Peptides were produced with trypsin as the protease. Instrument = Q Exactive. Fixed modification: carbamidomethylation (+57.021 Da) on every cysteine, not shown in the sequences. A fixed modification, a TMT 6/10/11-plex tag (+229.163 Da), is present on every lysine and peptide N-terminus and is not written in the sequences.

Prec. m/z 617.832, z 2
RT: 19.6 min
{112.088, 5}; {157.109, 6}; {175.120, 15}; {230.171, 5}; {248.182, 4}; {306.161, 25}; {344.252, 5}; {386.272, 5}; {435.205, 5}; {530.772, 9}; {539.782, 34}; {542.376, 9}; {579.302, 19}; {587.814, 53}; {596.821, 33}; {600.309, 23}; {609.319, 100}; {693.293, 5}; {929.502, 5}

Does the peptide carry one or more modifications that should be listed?
Nope.

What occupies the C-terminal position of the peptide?
Arginine, symbol R.

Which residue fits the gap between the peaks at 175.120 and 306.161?
The two peaks differ by 131.041; this matches methionine (M), residue mass 131.040.

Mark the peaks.
immonium R-17 at 112.09 | y1-18 at 157.11 | y1 at 175.12 | whole tag at 230.17 | y2 at 306.16 | b1 at 386.27 | y3 at 435.21 | b6(2+) at 530.77 | b2 at 542.38 | p-17(2+) at 609.32 | y5 at 693.29 | b5 at 929.50

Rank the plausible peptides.
RREEEMR (confidence 98%)

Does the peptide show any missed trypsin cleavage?
2, namely after R1 and R2.